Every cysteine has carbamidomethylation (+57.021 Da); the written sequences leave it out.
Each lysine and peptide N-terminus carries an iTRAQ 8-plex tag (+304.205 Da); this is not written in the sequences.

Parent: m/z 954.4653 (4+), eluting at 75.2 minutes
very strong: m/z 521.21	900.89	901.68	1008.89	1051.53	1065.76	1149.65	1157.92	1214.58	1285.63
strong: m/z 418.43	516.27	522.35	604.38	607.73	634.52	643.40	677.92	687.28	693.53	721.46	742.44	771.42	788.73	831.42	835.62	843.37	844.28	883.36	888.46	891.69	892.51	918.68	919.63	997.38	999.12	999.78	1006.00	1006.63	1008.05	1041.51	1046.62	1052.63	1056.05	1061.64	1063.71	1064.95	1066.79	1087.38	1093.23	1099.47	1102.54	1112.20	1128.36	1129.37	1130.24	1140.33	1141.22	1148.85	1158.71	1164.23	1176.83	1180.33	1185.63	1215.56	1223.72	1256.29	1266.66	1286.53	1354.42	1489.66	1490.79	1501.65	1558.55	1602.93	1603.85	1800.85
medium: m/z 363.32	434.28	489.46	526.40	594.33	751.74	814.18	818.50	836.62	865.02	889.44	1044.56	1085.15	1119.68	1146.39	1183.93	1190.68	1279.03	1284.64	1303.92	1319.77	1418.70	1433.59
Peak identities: 363.32 [y3 +TSR] | 434.28 [y4 +A] | 521.21 [y5 +S] | 634.52 [y6 +L] | 721.46 [y7 +S] | 835.62 [y8 +N] | 418.43 [y8++] | 1063.71 [y10 +ID] | 1176.83 [y11 +L] | 1489.66 [y14 +LAE] | 1008.05 [y19++] | 1129.37 [y21++ +QN] | 1157.92 [y22++ +G] | 888.46 [b5] | 1051.53 [b6 +Y] | 1214.58 [b7 +Y] | 1285.63 [b8 +A] | 1501.65 [b10 +SE] | 1558.55 [b11 +G] | 1800.85 [b13 +QN] | 1128.36 [b17++] | 1433.59 [b23++] | 818.50 [y8-NH3] | 1046.62 [y10-NH3] | 522.35 [y5 M+1] | 836.62 [y8 M+1] | 889.44 [b5 M+1] | 1052.63 [b6 M+1] | 1215.56 [b7 M+1] | 1286.53 [b8 M+1]
Best candidate: SGM(+15.99)YEYYASEGQNPLPFALAELIDNSLSATSR
Reliability: very strong, 99%
Other candidates: none in contention
Calculated mass: 3813.8350 Da | Mass error: -0.8 ppm | Bond coverage: 18 of 31 | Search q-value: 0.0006 | Observed mass: 3813.832 Da | Order not shown by the fragments: S1-E5, S9-E10, Q12-N13, P14-F17, L19-E21, T30-R32

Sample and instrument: Sample origin: Rattus rattus. Recorded for this sample: material: INS-1E insulinoma cells; strain: INS-1E. The peptides result from digestion with trypsin. MS/MS on LTQ Orbitrap Velos, fragmentation by CID. Expect fragment mass errors of up to 0.5 m/z.